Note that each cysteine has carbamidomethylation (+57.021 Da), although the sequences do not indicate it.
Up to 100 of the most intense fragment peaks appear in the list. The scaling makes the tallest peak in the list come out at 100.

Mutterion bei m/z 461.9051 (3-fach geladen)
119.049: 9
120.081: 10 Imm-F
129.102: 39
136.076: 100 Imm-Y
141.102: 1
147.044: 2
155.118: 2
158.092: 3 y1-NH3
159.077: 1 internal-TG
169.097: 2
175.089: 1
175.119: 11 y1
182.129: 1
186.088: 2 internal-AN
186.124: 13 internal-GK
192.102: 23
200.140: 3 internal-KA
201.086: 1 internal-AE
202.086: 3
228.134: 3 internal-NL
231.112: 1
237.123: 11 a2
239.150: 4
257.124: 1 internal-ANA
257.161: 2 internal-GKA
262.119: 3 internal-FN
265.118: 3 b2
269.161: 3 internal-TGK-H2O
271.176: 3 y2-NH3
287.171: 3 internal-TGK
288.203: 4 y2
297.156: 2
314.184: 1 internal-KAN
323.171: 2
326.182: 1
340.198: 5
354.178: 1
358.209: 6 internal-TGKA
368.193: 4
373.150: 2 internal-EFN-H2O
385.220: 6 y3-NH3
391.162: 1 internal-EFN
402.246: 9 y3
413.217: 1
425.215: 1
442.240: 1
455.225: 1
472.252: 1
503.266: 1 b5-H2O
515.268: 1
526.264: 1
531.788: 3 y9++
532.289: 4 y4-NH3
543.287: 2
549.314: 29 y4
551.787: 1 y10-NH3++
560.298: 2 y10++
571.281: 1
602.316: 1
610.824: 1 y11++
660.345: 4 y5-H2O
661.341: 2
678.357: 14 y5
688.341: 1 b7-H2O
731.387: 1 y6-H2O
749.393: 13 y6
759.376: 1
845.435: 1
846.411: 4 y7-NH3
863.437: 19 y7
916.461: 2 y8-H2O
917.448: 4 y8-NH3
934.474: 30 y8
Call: YTGKANAEFNLR
Reliability: 0.99
Formula: C61H94N18O19
Mass error: -0.6 ppm
Matched intensity: 74%
Cleavages seen: 11 of 11

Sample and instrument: Recorded for this sample: run type: standard. Note that fragmentation was by HCD. Origin: chemical peptide synthesis.